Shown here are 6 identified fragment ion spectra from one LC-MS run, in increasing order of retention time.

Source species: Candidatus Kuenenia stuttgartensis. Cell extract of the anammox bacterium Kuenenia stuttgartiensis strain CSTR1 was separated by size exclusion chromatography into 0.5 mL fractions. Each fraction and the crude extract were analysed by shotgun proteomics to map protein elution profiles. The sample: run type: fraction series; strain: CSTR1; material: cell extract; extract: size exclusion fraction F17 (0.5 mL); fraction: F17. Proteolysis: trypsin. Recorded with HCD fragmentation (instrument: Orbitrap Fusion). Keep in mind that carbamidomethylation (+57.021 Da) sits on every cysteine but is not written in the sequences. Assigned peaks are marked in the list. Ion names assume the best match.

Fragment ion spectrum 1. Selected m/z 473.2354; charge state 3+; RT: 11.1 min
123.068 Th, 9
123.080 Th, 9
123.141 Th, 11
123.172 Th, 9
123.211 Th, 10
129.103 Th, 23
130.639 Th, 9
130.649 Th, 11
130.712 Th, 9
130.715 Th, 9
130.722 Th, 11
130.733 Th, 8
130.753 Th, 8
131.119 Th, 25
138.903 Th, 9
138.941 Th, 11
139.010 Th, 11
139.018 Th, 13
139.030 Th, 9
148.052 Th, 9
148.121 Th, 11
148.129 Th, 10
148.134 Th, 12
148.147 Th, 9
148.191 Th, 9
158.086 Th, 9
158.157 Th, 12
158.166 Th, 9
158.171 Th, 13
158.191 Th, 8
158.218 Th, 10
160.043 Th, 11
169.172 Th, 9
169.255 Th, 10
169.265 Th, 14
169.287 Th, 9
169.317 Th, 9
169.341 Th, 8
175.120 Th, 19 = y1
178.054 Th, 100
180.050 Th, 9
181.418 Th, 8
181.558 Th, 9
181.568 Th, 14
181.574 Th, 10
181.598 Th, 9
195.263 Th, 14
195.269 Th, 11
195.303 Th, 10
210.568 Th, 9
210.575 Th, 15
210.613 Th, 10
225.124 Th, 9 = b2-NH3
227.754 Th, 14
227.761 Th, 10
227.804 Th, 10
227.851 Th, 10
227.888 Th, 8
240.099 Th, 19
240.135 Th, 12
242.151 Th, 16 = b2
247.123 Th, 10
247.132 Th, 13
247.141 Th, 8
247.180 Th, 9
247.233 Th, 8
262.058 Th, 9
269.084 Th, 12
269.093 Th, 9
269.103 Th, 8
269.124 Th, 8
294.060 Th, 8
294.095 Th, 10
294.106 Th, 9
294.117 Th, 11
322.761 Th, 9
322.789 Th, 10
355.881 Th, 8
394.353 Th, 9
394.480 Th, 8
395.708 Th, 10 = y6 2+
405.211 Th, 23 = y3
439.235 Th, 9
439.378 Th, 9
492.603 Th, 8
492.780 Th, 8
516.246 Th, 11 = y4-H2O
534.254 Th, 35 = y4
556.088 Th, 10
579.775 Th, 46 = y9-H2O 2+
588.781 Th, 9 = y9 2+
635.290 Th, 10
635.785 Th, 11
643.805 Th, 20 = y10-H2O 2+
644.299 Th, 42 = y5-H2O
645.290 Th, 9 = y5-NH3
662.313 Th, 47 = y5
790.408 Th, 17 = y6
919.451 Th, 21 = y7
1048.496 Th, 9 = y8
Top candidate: LQQEEKQETER
Confidence: 99%
Bonds covered: 8 of 10
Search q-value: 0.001

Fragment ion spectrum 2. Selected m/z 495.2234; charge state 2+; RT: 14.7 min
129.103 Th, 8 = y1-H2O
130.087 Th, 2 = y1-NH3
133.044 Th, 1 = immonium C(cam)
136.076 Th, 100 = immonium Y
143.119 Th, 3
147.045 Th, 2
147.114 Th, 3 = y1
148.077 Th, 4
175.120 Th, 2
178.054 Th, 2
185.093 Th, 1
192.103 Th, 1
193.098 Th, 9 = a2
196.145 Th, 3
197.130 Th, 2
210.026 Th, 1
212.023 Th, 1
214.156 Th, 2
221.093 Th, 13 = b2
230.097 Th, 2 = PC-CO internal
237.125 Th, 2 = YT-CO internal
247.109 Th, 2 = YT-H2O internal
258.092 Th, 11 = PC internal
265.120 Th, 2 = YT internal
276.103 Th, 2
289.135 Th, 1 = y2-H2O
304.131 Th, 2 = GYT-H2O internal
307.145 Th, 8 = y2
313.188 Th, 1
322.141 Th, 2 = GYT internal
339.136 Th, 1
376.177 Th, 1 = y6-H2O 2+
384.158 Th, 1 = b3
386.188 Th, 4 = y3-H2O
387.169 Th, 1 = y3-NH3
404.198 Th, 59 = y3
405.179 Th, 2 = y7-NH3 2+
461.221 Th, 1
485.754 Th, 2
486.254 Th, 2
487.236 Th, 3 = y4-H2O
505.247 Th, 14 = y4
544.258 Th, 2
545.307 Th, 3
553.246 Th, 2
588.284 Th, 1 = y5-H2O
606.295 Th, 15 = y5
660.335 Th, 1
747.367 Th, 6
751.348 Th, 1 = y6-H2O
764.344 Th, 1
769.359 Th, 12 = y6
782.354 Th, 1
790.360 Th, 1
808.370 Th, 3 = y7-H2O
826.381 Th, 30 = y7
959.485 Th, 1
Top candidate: YGYTTPCK
Confidence: 99%
Bonds covered: 7 of 7
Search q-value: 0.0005

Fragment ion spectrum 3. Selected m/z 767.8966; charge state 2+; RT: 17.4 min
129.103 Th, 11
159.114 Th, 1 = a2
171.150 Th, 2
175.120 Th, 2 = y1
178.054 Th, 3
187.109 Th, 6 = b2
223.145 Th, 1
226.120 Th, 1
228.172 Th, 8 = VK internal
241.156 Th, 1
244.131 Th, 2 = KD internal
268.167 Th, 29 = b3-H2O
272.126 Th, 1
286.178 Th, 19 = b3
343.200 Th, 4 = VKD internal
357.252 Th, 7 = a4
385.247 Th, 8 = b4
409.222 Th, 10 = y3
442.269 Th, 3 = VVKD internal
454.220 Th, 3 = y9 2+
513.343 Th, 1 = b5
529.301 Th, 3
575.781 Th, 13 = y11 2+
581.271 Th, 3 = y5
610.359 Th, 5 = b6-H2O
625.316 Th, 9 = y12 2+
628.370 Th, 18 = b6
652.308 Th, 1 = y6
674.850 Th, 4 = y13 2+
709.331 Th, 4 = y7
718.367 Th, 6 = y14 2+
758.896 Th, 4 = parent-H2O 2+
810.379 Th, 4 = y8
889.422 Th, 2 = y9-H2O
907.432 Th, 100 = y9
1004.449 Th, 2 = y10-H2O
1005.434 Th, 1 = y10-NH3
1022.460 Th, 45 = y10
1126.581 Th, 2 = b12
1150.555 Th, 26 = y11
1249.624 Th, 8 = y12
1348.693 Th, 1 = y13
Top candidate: VSVVKDPTGAGDAYR
Confidence: 99%
Bonds covered: 12 of 14
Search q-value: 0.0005

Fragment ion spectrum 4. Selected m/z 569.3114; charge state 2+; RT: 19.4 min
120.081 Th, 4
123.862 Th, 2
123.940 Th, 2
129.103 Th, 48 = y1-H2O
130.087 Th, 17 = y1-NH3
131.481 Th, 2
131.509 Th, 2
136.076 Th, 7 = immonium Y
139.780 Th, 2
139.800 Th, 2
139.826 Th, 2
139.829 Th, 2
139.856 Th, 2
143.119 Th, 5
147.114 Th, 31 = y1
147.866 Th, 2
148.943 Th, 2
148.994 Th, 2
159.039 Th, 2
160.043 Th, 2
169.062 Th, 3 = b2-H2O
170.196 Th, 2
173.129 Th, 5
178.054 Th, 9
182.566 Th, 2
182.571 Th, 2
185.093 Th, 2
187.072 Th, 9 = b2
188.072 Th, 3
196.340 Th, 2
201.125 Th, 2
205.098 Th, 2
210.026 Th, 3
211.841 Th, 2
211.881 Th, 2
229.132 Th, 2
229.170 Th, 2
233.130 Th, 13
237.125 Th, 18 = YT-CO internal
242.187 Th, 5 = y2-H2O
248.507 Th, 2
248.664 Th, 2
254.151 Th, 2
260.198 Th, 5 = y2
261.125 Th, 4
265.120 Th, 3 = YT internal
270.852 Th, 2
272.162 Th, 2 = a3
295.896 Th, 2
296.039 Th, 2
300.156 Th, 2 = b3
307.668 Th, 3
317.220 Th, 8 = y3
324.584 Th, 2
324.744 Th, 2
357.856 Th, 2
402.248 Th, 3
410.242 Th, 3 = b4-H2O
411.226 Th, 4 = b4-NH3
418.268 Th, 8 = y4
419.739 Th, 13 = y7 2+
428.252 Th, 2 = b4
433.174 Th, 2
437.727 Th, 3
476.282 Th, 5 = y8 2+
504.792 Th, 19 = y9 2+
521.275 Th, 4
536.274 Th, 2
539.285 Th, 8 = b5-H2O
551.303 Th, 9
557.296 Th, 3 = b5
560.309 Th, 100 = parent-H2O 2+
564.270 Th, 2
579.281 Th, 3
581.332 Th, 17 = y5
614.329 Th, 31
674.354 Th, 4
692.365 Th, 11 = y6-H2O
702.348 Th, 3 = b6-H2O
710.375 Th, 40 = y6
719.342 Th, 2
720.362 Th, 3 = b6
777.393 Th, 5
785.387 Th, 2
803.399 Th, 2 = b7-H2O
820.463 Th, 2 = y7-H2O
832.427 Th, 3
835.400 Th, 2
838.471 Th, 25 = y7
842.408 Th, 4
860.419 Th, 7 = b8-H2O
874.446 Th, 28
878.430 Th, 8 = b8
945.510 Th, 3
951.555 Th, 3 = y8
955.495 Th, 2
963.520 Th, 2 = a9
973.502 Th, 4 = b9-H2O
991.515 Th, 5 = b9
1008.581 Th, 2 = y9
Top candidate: EGLKEYTGLK
Confidence: 99%
Bonds covered: 9 of 9
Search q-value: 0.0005

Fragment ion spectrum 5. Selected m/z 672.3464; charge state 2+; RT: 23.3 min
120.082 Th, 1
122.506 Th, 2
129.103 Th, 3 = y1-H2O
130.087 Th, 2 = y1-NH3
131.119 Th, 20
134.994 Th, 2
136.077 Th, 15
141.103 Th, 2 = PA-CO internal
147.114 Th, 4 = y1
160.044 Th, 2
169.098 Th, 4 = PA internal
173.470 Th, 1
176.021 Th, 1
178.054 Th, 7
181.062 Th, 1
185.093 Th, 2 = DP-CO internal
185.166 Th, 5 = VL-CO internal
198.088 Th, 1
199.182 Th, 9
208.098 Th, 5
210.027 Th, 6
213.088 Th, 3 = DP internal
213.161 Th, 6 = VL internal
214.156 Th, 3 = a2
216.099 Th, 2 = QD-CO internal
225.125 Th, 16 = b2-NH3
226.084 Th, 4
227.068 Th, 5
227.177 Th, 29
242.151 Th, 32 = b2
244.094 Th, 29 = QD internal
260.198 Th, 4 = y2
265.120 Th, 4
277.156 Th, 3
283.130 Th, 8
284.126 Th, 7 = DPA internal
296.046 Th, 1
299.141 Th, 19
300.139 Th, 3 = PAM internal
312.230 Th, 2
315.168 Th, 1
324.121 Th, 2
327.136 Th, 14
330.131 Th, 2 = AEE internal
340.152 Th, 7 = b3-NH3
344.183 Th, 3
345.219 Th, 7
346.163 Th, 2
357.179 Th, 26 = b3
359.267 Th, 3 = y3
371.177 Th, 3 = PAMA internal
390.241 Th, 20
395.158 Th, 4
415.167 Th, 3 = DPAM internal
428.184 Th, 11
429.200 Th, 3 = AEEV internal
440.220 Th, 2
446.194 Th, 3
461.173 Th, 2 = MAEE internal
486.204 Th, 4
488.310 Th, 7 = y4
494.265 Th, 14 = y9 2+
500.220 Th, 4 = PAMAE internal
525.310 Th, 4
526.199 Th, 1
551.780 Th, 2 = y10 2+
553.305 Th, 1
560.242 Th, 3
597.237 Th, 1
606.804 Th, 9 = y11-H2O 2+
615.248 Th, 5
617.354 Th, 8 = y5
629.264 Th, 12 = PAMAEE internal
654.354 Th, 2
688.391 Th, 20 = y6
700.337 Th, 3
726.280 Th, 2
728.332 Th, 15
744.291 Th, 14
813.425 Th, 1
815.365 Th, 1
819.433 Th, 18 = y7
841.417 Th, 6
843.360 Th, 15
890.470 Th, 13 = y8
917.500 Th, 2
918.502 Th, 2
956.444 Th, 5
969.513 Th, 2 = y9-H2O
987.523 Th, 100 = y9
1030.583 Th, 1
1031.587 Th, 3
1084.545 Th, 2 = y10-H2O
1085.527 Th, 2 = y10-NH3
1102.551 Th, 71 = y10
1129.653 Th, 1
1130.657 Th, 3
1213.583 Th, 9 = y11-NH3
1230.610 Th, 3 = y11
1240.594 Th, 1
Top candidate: IQDPAMAEEVLK
Confidence: 99%
Bonds covered: 11 of 11
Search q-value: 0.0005

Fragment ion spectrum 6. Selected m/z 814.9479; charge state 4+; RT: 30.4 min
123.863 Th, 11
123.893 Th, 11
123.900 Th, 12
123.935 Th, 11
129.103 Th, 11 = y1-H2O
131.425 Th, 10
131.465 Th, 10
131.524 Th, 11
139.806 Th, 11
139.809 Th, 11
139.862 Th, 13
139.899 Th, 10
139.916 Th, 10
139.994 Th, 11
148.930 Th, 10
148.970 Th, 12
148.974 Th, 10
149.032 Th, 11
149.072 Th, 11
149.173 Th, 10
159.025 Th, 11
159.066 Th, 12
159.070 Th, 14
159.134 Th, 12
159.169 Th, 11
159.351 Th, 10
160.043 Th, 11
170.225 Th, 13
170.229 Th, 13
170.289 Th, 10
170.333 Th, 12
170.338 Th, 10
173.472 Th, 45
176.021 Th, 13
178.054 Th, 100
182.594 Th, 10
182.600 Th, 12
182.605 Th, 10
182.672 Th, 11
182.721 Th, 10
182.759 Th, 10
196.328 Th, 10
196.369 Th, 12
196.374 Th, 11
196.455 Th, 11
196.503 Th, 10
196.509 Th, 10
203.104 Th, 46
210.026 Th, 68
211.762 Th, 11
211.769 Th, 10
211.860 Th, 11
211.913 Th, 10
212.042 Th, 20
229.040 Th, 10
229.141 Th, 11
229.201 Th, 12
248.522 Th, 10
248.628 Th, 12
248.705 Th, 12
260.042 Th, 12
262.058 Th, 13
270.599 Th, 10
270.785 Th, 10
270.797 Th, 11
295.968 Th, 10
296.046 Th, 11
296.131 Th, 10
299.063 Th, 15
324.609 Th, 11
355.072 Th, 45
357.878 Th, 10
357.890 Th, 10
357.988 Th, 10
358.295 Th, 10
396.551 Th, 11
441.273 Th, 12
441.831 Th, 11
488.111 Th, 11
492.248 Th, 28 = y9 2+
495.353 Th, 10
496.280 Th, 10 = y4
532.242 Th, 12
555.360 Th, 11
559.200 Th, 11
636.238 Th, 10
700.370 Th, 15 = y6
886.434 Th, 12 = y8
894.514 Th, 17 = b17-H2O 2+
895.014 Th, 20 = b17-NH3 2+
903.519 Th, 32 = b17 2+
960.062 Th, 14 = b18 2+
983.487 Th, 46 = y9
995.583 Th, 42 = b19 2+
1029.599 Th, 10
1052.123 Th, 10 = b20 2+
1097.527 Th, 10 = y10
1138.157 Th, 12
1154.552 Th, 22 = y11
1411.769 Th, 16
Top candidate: GKTDVIRPVKPNTIAQSIAIGNPADGFYSVK
Confidence: 90%
Bonds covered: 9 of 30
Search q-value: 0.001